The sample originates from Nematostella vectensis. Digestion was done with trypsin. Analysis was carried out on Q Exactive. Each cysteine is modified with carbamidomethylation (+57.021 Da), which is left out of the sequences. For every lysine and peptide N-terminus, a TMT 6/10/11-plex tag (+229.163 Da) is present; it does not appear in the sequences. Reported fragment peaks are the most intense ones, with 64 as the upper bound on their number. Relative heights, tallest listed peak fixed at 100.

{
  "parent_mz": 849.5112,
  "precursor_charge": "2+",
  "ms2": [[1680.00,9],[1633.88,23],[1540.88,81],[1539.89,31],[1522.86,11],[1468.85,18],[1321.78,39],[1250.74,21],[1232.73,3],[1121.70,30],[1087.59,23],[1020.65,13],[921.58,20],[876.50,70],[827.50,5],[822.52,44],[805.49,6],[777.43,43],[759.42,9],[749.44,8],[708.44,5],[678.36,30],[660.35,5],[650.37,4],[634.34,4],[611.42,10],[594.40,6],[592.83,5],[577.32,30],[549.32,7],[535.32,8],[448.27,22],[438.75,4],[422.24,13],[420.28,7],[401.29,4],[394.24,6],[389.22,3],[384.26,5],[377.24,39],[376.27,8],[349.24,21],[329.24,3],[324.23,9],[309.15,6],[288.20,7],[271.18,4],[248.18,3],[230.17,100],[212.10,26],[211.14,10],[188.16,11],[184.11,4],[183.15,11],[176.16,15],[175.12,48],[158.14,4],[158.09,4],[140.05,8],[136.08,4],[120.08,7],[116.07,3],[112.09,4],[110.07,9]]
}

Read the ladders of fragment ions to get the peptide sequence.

The precursor at m/z 849.5112 with charge 2+ has a neutral mass of 1697.008 Da.

Start at 19.018 (water plus a proton) and follow the y series from the C-terminus:
y1 175.12: +156.10 = R
y2 288.20: +113.08 = L/I
y3 401.29: +113.09 = L/I
y5 611.42: +210.13 = possibly L/I + P
y7 822.52: +211.10 = possibly N + P
y8 921.58: +99.06 = V
y9 1020.65: +99.07 = V
y10 1121.70: +101.05 = T
y11 1250.74: +129.04 = E
y12 1321.78: +71.04 = A
The gap from the last y ion to the whole peptide (MH+) is 376.24, which corresponds to F with the terminal +229.16

b ladder (N-terminus first), start = proton (1.007):
b1 377.24: +376.23 = F with the terminal +229.16
b2 448.27: +71.03 = A
b3 577.32: +129.05 = E
b4 678.36: +101.04 = T
b5 777.43: +99.07 = V
b6 876.50: +99.07 = V
b8 1087.59: +211.09 = possibly N + P

That gives FAETVV{211.09}{210.13}LLR; these steps do not settle the rest. Any L could be I.

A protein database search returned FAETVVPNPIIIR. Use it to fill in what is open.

- PN: calculated 211.096, observed 211.09
- PI: calculated 210.137, observed 210.13
Calculated mass 1697.008 Da; observed 1697.008 Da.

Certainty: 99%
Matched peaks: [(230.17, "tag ion"), (876.50, "b6"), (175.12, "y1"), (822.52, "y7"), (777.43, "b5"), (377.24, "b1"), (1321.78, "y12"), (577.32, "b3"), (678.36, "b4"), (1121.70, "y10"), (212.10, "int PN"), (1087.59, "b8"), (448.27, "b2"), (349.24, "a1"), (1250.74, "y11"), (921.58, "y8"), (1020.65, "y9"), (422.24, "int PNPI"), (183.15, "int PI-CO"), (211.14, "int PI"), (611.42, "y5"), (324.23, "int PII"), (759.42, "b5-H2O"), (749.44, "a5"), (535.32, "int PNPII"), (549.32, "a3"), (420.28, "a2"), (120.08, "Imm-F"), (288.20, "y2"), (309.15, "int PNP"), (594.40, "y5-NH3"), (805.49, "y7-NH3"), (708.44, "y6-NH3"), (660.35, "b4-H2O"), (384.26, "y3-NH3"), (650.37, "a4"), (158.09, "y1-NH3"), (271.18, "y2-NH3"), (112.09, "Imm-R-NH3"), (401.29, "y3"), (184.11, "int PN-CO"), (1232.73, "y11-H2O")]